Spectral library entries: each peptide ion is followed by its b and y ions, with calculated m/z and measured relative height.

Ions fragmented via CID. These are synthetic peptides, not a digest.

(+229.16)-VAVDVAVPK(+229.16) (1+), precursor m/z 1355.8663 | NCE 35
MZ 400.276 INT 2 [b2]
MZ 473.328 INT 34 [y2]
MZ 499.344 INT 4 [b3]
MZ 572.397 INT 5 [y3]
MZ 614.371 INT 34 [b4]
MZ 643.434 INT 4 [y4]
MZ 713.440 INT 23 [b5]
MZ 742.502 INT 10 [y5]
MZ 784.477 INT 66 [b6]
MZ 857.529 INT 3 [y6]
MZ 883.545 INT 100 [b7]
MZ 956.598 INT 2 [y7]
MZ 980.598 INT 2 [b8]
MZ 1027.635 INT 4 [y8]

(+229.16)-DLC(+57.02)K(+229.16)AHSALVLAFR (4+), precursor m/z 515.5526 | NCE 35
MZ 175.119 INT 3 [y1]
MZ 253.658 INT 1 [y4++]
MZ 303.192 INT 1 [y5++]
MZ 322.187 INT 4 [y2]
MZ 345.197 INT 6 [b1]
MZ 393.224 INT 22 [y3]
MZ 395.253 INT 38 [y7++]
MZ 424.237 INT 54 [b7+++]
MZ 438.769 INT 10 [y8++]
MZ 447.917 INT 71 [b8+++]
MZ 458.281 INT 4 [b2]
MZ 481.300 INT 3 [y11+++]
MZ 485.611 INT 100 [b9+++]
MZ 488.289 INT 18 [b4++]
MZ 506.309 INT 50 [y4]
MZ 507.298 INT 22 [y9++]
MZ 518.634 INT 6 [b10+++]
MZ 523.807 INT 26 [b5++]
MZ 534.643 INT 7 [y12+++]
MZ 556.329 INT 11 [b11+++]
MZ 572.338 INT 8 [y13+++]
MZ 580.008 INT 6 [b12+++]
MZ 592.337 INT 24 [b6++]
MZ 605.377 INT 42 [y5]
MZ 629.031 INT 8 [b13+++]
MZ 635.853 INT 10 [b7++]
MZ 671.371 INT 8 [b8++]
MZ 718.461 INT 30 [y6]
MZ 727.913 INT 11 [b9++]
MZ 777.447 INT 5 [b10++]
MZ 789.498 INT 11 [y7]
MZ 858.003 INT 1 [y13++]
MZ 876.530 INT 11 [y8]

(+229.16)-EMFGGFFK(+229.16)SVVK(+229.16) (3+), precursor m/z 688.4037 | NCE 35
MZ 331.226 INT 13 [y4++]
MZ 359.213 INT 28 [b1]
MZ 376.276 INT 39 [y1]
MZ 475.344 INT 38 [y2]
MZ 490.253 INT 22 [b2]
MZ 509.855 INT 22 [y5++]
MZ 574.413 INT 17 [y3]
MZ 583.389 INT 17 [y6++]
MZ 637.322 INT 23 [b3]
MZ 656.923 INT 9 [y7++]
MZ 661.445 INT 45 [y4]
MZ 694.343 INT 6 [b4]
MZ 701.883 INT 45 [b8++]
MZ 713.945 INT 49 [y9++]
MZ 745.399 INT 43 [b9++]
MZ 751.365 INT 11 [b5]
MZ 787.479 INT 66 [y10++]
MZ 794.934 INT 61 [b10++]
MZ 844.468 INT 59 [b11++]
MZ 852.999 INT 100 [y11++]
MZ 898.433 INT 15 [b6]
MZ 1018.703 INT 6 [y5]
MZ 1045.501 INT 12 [b7]
MZ 1165.771 INT 2 [y6]
MZ 1402.759 INT 1 [b8]
MZ 1426.882 INT 1 [y9]

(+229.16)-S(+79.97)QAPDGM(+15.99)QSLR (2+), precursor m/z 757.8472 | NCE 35
MZ 288.203 INT 3 [y2]
MZ 354.179 INT 2 [y6++]
MZ 375.235 INT 4 [y3]
MZ 397.169 INT 13 [b1]
MZ 460.219 INT 1 [y8++]
MZ 495.737 INT 2 [y9++]
MZ 503.294 INT 6 [y4]
MZ 525.227 INT 5 [b2]
MZ 596.264 INT 48 [b3]
MZ 650.329 INT 4 [y5]
MZ 693.317 INT 17 [b4]
MZ 707.350 INT 100 [y6]
MZ 808.344 INT 89 [b5]
MZ 822.377 INT 2 [y7]
MZ 865.365 INT 3 [b6]
MZ 919.430 INT 50 [y8]
MZ 990.467 INT 13 [y9]
MZ 1012.401 INT 3 [b7]
MZ 1118.526 INT 14 [y10]
MZ 1140.459 INT 4 [b8]
MZ 1227.491 INT 1 [b9]
MZ 1340.575 INT 2 [b10]

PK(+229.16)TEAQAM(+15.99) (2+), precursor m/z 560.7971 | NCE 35
MZ 166.053 INT 9 [y1]
MZ 237.090 INT 35 [y2]
MZ 343.208 INT 5 [b4++]
MZ 365.149 INT 12 [y3]
MZ 378.726 INT 11 [b5++]
MZ 436.186 INT 12 [y4]
MZ 442.756 INT 39 [b6++]
MZ 455.318 INT 30 [b2]
MZ 478.274 INT 100 [b7++]
MZ 512.271 INT 12 [y7++]
MZ 666.276 INT 11 [y6]
MZ 685.408 INT 40 [b4]
MZ 756.445 INT 51 [b5]
MZ 884.504 INT 81 [b6]
MZ 955.541 INT 40 [b7]

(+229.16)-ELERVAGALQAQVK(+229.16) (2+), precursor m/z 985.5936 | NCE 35
MZ 359.213 INT 10 [b1]
MZ 376.276 INT 80 [y1]
MZ 472.297 INT 10 [b2]
MZ 475.344 INT 30 [y2]
MZ 528.306 INT 3 [b8++]
MZ 584.848 INT 7 [b9++]
MZ 601.339 INT 17 [b3]
MZ 603.403 INT 13 [y3]
MZ 674.440 INT 17 [y4]
MZ 684.396 INT 13 [b11++]
MZ 685.427 INT 77 [y11++]
MZ 748.425 INT 30 [b12++]
MZ 749.949 INT 7 [y12++]
MZ 757.441 INT 20 [b4]
MZ 797.959 INT 30 [b13++]
MZ 802.498 INT 20 [y5]
MZ 806.491 INT 100 [y13++]
MZ 856.509 INT 10 [b5]
MZ 915.582 INT 13 [y6]
MZ 927.546 INT 23 [b6]
MZ 1043.641 INT 27 [y8]
MZ 1055.605 INT 17 [b8]
MZ 1114.678 INT 23 [y9]
MZ 1168.689 INT 23 [b9]
MZ 1213.747 INT 27 [y10]
MZ 1296.747 INT 27 [b10]
MZ 1367.784 INT 23 [b11]
MZ 1369.848 INT 30 [y11]
MZ 1495.843 INT 33 [b12]
MZ 1498.890 INT 7 [y12]
MZ 1594.911 INT 57 [b13]
MZ 1611.974 INT 10 [y13]

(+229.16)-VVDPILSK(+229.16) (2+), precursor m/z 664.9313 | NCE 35
MZ 329.239 INT 12 [b1]
MZ 376.276 INT 9 [y1]
MZ 428.307 INT 9 [b2]
MZ 463.308 INT 10 [y2]
MZ 543.334 INT 100 [b3]
MZ 576.392 INT 7 [y3]
MZ 640.387 INT 2 [b4]
MZ 689.476 INT 1 [y4]
MZ 753.471 INT 4 [b5]
MZ 786.529 INT 98 [y5]
MZ 866.555 INT 4 [b6]
MZ 901.556 INT 10 [y6]
MZ 953.587 INT 2 [b7]
MZ 1000.624 INT 11 [y7]

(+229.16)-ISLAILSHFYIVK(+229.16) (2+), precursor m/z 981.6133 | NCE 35
MZ 343.254 INT 27 [b1]
MZ 376.276 INT 91 [y1]
MZ 430.286 INT 29 [b2]
MZ 475.344 INT 40 [y2]
MZ 518.313 INT 3 [y6++]
MZ 532.837 INT 7 [b8++]
MZ 543.370 INT 33 [b3]
MZ 561.829 INT 6 [y7++]
MZ 588.428 INT 32 [y3]
MZ 606.371 INT 17 [b9++]
MZ 614.407 INT 89 [b4]
MZ 618.371 INT 5 [y8++]
MZ 674.913 INT 5 [y9++]
MZ 687.903 INT 21 [b10++]
MZ 710.432 INT 7 [y10++]
MZ 727.492 INT 92 [b5]
MZ 744.445 INT 18 [b11++]
MZ 751.492 INT 64 [y4]
MZ 766.974 INT 7 [y11++]
MZ 793.979 INT 16 [b12++]
MZ 810.490 INT 15 [y12++]
MZ 840.576 INT 82 [b6]
MZ 898.560 INT 61 [y5]
MZ 927.608 INT 65 [b7]
MZ 1035.619 INT 58 [y6]
MZ 1064.667 INT 20 [b8]
MZ 1122.651 INT 100 [y7]
MZ 1211.735 INT 29 [b9]
MZ 1235.735 INT 74 [y8]
MZ 1348.819 INT 46 [y9]
MZ 1374.798 INT 29 [b10]
MZ 1419.856 INT 36 [y10]
MZ 1487.882 INT 30 [b11]
MZ 1532.940 INT 10 [y11]
MZ 1586.951 INT 57 [b12]
MZ 1619.972 INT 42 [y12]

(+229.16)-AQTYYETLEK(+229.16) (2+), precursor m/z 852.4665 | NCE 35
MZ 301.207 INT 48 [b1]
MZ 376.276 INT 86 [y1]
MZ 429.266 INT 63 [b2]
MZ 505.318 INT 68 [y2]
MZ 506.282 INT 30 [y6++]
MZ 530.314 INT 49 [b3]
MZ 587.813 INT 4 [y7++]
MZ 618.402 INT 42 [y3]
MZ 693.377 INT 82 [b4]
MZ 719.450 INT 100 [y4]
MZ 848.493 INT 1 [y5]
MZ 856.440 INT 10 [b5]
MZ 985.483 INT 52 [b6]
MZ 1011.556 INT 56 [y6]
MZ 1086.531 INT 39 [b7]
MZ 1174.619 INT 38 [y7]
MZ 1199.615 INT 11 [b8]
MZ 1275.667 INT 27 [y8]
MZ 1328.657 INT 20 [b9]
MZ 1403.726 INT 24 [y9]

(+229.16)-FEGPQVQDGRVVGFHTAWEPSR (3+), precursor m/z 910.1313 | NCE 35
MZ 359.204 INT 9 [y3]
MZ 377.239 INT 5 [b1]
MZ 488.246 INT 2 [y4]
MZ 506.281 INT 9 [b2]
MZ 563.303 INT 6 [b3]
MZ 643.817 INT 4 [y11++]
MZ 660.355 INT 3 [b4]
MZ 672.349 INT 8 [b10++]
MZ 674.326 INT 4 [y5]
MZ 693.352 INT 2 [y12++]
MZ 721.883 INT 5 [b11++]
MZ 745.363 INT 6 [y6]
MZ 771.417 INT 6 [b12++]
MZ 788.414 INT 9 [b5]
MZ 799.928 INT 100 [b13++]
MZ 846.410 INT 25 [y7]
MZ 857.426 INT 9 [y15++]
MZ 873.462 INT 9 [b14++]
MZ 887.482 INT 9 [b6]
MZ 921.456 INT 2 [y16++]
MZ 941.992 INT 4 [b15++]
MZ 970.990 INT 6 [y17++]
MZ 983.469 INT 10 [y8]
MZ 992.516 INT 4 [b16++]
MZ 1015.541 INT 7 [b7]
MZ 1028.034 INT 6 [b17++]
MZ 1035.019 INT 4 [y18++]
MZ 1083.546 INT 7 [y19++]
MZ 1112.056 INT 28 [y20++]
MZ 1121.074 INT 7 [b18++]
MZ 1130.538 INT 41 [y9]
MZ 1176.578 INT 18 [y21++]
MZ 1185.595 INT 27 [b19++]
MZ 1187.559 INT 8 [y10]
MZ 1234.121 INT 2 [b20++]
MZ 1277.637 INT 10 [b21++]
MZ 1286.628 INT 26 [y11]
MZ 1385.696 INT 4 [y12]
MZ 1442.759 INT 3 [b11]
MZ 1598.819 INT 3 [y14]

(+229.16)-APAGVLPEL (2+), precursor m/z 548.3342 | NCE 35
MZ 358.197 INT 79 [y3]
MZ 469.297 INT 3 [b3]
MZ 471.281 INT 14 [y4]
MZ 526.319 INT 5 [b4]
MZ 625.387 INT 16 [b5]
MZ 738.471 INT 100 [b6]

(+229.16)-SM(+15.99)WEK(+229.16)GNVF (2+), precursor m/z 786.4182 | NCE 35
MZ 317.202 INT 6 [b1]
MZ 464.238 INT 5 [b2]
MZ 554.803 INT 3 [y7++]
MZ 568.812 INT 18 [b5++]
MZ 597.323 INT 7 [b6++]
MZ 628.321 INT 3 [y8++]
MZ 650.317 INT 8 [b3]
MZ 654.345 INT 100 [b7++]
MZ 703.879 INT 86 [b8++]
MZ 779.360 INT 6 [b4]
MZ 793.477 INT 25 [y5]
MZ 922.520 INT 11 [y6]
MZ 1108.599 INT 14 [y7]
MZ 1136.617 INT 1 [b5]
MZ 1193.639 INT 1 [b6]
MZ 1255.634 INT 5 [y8]